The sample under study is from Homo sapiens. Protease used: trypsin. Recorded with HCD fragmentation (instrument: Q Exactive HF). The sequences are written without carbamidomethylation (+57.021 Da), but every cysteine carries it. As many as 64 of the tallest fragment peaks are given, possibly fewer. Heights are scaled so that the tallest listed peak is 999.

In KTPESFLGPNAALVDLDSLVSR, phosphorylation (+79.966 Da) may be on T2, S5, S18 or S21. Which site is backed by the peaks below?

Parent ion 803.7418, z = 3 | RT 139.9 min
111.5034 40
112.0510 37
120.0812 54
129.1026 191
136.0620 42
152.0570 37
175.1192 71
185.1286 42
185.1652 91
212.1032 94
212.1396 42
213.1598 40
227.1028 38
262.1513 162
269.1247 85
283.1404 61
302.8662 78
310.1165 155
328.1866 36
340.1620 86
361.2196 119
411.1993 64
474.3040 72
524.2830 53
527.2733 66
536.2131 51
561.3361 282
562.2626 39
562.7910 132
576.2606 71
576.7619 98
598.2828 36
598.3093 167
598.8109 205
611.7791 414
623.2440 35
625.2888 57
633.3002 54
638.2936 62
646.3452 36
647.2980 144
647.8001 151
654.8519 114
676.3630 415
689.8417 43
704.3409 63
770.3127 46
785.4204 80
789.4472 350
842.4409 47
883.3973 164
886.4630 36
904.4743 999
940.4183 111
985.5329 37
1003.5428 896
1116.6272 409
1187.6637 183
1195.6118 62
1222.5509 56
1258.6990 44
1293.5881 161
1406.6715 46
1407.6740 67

With the modification on T2 there is a fit to b2 at 310.1165 and b4 at 536.2131; with it on S5 there is not. Checked against y6 at 676.3630, y8 at 904.4743 and y9 at 1003.5428: T2 fits, no fit for S18. When tested against y6 at 676.3630, y8 at 904.4743 and y9 at 1003.5428, the placement at T2 holds and the placement at S21 does not. The modification is assigned to T2: KT[Phospho]PESFLGPNAALVDLDSLVSR.

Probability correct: 0.98
Fragment assignments:
* 120.0812 = Imm-F
* 175.1192 = y1
* 185.1286 = internal AL
* 185.1652 = internal LV-CO
* 212.1032 = internal PN
* 212.1396 = b2-H3PO4
* 213.1598 = internal LV
* 227.1028 = internal PE
* 262.1513 = y2
* 269.1247 = internal GPN
* 283.1404 = internal PNA
* 310.1165 = b2
* 328.1866 = internal LVD
* 340.1620 = internal GPNA
* 361.2196 = y3
* 474.3040 = y4
* 527.2733 = b10-H3PO4 2+
* 536.2131 = b4
* 561.3361 = y5
* 562.7910 = b11-H3PO4 2+
* 576.2606 = b10 2+
* 576.7619 = b10 2+ iso1
* 598.3093 = b12-H3PO4 2+
* 598.8109 = b12-H3PO4 2+ iso1
* 611.7791 = b11 2+
* 623.2440 = b5
* 638.2936 = b12-H2O 2+
* 647.2980 = b12 2+
* 647.8001 = b12 2+ iso1
* 654.8519 = b13-H3PO4 2+
* 676.3630 = y6
* 770.3127 = b6
* 785.4204 = b7-H3PO4
* 789.4472 = y7
* 842.4409 = b8-H3PO4
* 883.3973 = b7
* 886.4630 = y8-H2O
* 904.4743 = y8
* 940.4183 = b8
* 985.5329 = y9-H2O
* 1003.5428 = y9
* 1116.6272 = y10
* 1187.6637 = y11
* 1195.6118 = b12-H3PO4
* 1222.5509 = b11
* 1258.6990 = y12
* 1293.5881 = b12
* 1406.6715 = b13
* 1407.6740 = b13 iso1